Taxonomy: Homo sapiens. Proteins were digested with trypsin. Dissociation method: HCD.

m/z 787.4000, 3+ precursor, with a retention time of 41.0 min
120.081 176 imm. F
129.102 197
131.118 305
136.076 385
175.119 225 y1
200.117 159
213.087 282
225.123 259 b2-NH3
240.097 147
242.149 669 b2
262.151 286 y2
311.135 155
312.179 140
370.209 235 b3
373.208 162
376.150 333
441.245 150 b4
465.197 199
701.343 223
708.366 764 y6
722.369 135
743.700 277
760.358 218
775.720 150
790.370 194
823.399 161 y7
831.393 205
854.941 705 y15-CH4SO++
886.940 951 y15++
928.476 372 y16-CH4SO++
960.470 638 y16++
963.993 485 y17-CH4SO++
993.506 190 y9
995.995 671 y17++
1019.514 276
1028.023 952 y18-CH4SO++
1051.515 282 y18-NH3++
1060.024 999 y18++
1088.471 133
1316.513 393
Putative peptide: IQQAFPM(+15.99)HREIAVDFGLESR 90%
Share of listed intensity explained: 66%
Cleavages seen: 9 of 19
Protein's organism: Homo sapiens